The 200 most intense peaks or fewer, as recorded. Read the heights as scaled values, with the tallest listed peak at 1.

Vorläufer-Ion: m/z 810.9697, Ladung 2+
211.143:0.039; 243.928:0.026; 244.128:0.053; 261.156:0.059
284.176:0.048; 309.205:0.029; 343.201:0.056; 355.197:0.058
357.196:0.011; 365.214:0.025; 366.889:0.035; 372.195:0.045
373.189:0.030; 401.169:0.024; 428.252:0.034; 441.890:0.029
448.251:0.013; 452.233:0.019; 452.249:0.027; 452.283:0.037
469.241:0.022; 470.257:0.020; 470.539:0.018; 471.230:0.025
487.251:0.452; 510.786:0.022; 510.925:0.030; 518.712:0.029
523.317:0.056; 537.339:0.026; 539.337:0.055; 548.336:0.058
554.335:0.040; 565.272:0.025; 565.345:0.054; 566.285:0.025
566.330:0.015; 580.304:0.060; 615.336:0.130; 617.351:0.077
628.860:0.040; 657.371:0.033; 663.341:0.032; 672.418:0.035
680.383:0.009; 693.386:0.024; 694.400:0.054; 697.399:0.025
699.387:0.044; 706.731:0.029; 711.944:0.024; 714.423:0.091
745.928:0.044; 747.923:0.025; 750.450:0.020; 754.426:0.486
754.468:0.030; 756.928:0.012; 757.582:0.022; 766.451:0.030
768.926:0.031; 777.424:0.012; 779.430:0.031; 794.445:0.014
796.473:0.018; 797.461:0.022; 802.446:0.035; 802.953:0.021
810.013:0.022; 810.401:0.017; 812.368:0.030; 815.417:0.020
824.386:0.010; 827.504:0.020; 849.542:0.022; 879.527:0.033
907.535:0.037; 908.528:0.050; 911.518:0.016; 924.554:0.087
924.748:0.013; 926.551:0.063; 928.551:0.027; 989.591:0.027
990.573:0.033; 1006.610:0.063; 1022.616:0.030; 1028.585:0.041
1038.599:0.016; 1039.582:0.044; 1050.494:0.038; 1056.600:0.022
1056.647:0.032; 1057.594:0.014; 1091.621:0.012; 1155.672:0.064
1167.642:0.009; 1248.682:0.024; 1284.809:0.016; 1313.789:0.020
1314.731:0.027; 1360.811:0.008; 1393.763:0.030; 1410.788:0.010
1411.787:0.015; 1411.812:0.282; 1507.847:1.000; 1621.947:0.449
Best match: LPPGTVQTLVKPENK
Reliability: 0.99
Lower-ranked matches: none close
Molecular formula: C73H125N19O22; Backbone bonds with an ion: 12 of 14; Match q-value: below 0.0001; Protein match: Fasciclin domain cell surface protein (CCNA_00419, A0A0H3C6U7); Position in protein: 79-93; Organism: Caulobacter vibrioides
Peak annotations:
y2: 261.156
y4: 487.251
y5: 615.336
y6: 714.423
y7: 827.504
y8: 928.551
y9: 1056.600
y10: 1155.672
y11(2+): 628.860
y12(2+): 657.371
y13: 1410.788
y14: 1507.847
y14(2+): 754.426
b2: 211.143
b4: 365.214
b6: 565.345
b7: 693.386
b8: 794.445
b9: 907.535
b10: 1006.610
y2-NH3: 244.128
y4-H2O: 469.241
y6-NH3: 697.399
y8-NH3: 911.518
y9-H2O: 1038.599
y9-NH3: 1039.582
y13-NH3: 1393.763
y14-NH3(2+): 745.928
b5-H2O: 448.251
b8-NH3: 777.424
a6: 537.339
a9: 879.527
prec-NH3(2+): 802.446
int KPE: 355.197
int PPGTV: 452.249
prec-NH3(2+) isotope: 802.953
y13 isotope: 1411.787

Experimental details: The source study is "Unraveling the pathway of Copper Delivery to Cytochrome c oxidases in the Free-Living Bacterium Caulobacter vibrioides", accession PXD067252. Sample origin: Caulobacter vibrioides NA1000. Experimental condition: strain: NA1000; material: whole cells. Protease for the digest: trypsin. These spectra were measured on timsTOF Pro.